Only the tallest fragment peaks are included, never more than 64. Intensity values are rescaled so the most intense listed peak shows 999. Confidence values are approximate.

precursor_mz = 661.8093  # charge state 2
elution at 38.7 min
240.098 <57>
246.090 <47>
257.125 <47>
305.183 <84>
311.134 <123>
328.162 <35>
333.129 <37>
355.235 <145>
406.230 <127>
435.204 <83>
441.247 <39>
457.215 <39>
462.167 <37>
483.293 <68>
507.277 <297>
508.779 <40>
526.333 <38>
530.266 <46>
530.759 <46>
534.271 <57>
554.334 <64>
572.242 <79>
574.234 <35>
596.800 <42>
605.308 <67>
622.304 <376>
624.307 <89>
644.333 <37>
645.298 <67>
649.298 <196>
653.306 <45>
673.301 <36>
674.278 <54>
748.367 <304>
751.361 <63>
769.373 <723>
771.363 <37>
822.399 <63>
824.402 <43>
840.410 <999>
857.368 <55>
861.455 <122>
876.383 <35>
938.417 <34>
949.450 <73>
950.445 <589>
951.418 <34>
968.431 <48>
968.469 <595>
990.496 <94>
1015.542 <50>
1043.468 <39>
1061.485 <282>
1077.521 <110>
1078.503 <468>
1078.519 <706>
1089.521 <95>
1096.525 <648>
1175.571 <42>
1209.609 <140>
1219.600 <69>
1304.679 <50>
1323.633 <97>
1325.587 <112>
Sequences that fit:
* NMSEIVDVC(+57.02)QK	probable, 90%
Modifications: carbamidomethylation on C9
Backbone bonds with an ion: 7 of 10
Neutral mass: 1321.604 Da
Fragment ions:
240.098 <57> <n/a>
246.090 <47> <b2>
257.125 <47> <n/a>
305.183 <84> <n/a>
311.134 <123> <n/a>
328.162 <35> <n/a>
333.129 <37> <b3>
355.235 <145> <n/a>
406.230 <127> <n/a>
435.204 <83> <y3>
441.247 <39> <n/a>
457.215 <39> <n/a>
462.167 <37> <b4>
483.293 <68> <n/a>
507.277 <297> <n/a>
508.779 <40> <n/a>
526.333 <38> <n/a>
530.266 <46> <y9-H2O 2+>
530.759 <46> <y9-NH3 2+>
534.271 <57> <y4>
554.334 <64> <n/a>
572.242 <79> <n/a>
574.234 <35> <n/a>
596.800 <42> <n/a>
605.308 <67> <n/a>
622.304 <376> <n/a>
624.307 <89> <n/a>
644.333 <37> <n/a>
645.298 <67> <n/a>
649.298 <196> <y5>
653.306 <45> <n/a>
673.301 <36> <n/a>
674.278 <54> <n/a>
748.367 <304> <y6>
751.361 <63> <n/a>
769.373 <723> <n/a>
771.363 <37> <n/a>
822.399 <63> <n/a>
824.402 <43> <n/a>
840.410 <999> <n/a>
857.368 <55> <n/a>
861.455 <122> <y7>
876.383 <35> <n/a>
938.417 <34> <n/a>
949.450 <73> <n/a>
950.445 <589> <n/a>
951.418 <34> <n/a>
968.431 <48> <n/a>
968.469 <595> <n/a>
990.496 <94> <y8>
1015.542 <50> <n/a>
1043.468 <39> <n/a>
1061.485 <282> <n/a>
1077.521 <110> <y9>
1078.503 <468> <n/a>
1078.519 <706> <n/a>
1089.521 <95> <n/a>
1096.525 <648> <n/a>
1175.571 <42> <n/a>
1209.609 <140> <n/a>
1219.600 <69> <n/a>
1304.679 <50> <n/a>
1323.633 <97> <n/a>
1325.587 <112> <n/a>

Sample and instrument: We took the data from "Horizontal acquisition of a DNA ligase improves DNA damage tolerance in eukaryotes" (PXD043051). Sample origin: Adineta vaga. Sample conditions: material: whole animal soluble protein extract. For digestion, trypsin was used. Which instrument? timsTOF Pro.